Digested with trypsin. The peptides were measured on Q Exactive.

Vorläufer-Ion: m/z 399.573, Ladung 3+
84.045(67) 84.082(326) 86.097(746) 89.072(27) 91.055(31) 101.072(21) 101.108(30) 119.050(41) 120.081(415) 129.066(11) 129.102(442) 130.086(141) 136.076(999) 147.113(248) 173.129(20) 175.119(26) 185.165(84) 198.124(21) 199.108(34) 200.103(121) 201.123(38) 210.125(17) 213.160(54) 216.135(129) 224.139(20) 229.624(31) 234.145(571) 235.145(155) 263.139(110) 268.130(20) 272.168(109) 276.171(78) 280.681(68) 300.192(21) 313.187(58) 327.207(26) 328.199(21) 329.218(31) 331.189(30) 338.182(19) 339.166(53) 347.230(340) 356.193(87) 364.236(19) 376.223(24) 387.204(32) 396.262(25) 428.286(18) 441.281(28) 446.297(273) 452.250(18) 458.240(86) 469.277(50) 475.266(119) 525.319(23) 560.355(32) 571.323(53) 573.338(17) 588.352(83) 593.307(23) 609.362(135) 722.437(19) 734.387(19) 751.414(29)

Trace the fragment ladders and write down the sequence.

The precursor ion at m/z 399.573 carries charge 3+, so its neutral mass is 1195.697 Da.

y ions read from the C-terminal end; the starting point is water plus a proton (19.018):
y1 147.113: +128.095 = K
y2 234.145: +87.032 = S
y3 347.230: +113.085 = L/I
y4 446.297: +99.067 = V
y5 609.362: +163.065 = Y
The last y ion falls 587.34 short of MH+, which corresponds to a gap (residues unknown)

Reading from the N-terminal end, the b series starts at a proton (1.007):
b2 276.171: +275.164 = possibly F + K (order not shown)
b4 475.266: +199.095 = possibly A + Q (order not shown)
b5 588.352: +113.086 = L/I
b6 751.414: +163.062 = Y

The steps fix [gap 275.164][gap 199.095]LYVLSK, where a mass stands for residues that they leave open. Any L could be I.

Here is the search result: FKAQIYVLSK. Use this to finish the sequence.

- FK: calculated 275.163, observed 275.164
- AQ: calculated 199.096, observed 199.095
Total: 1195.696 Da calculated, 1195.697 Da from the precursor.

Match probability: 99%
Peaks accounted for:
ion	m/z
Y immonium	136.076
L/I immonium	86.097
y2+	234.145
y1-H2O+	129.102
F immonium	120.081
y3+	347.230
K-NH3 immonium	84.082
y4+	446.297
y1+	147.113
int. YV-CO	235.145
y1-NH3+	130.086
y5+	609.362
y2-H2O+	216.135
int. AQ	200.103
b4+	475.266
int. YV	263.139
b4-NH3+	458.240
int. VL-CO	185.165
b5+	588.352
b2+	276.171
Q-NH3 immonium	84.045
int. AQI	313.187
int. VL	213.160
b5-NH3+	571.323
int. LS	201.123
a5+	560.355
b4-NH3++	229.624
y3-H2O+	329.218
K immonium	101.108
b6+	751.414
int. KAQI	441.281
int. IYV	376.223
y9++	525.319
int. KAQ	328.199
Q immonium	101.072
int. VLS	300.192
int. LS-CO	173.129
b6-NH3+	734.387
y4-H2O+	428.286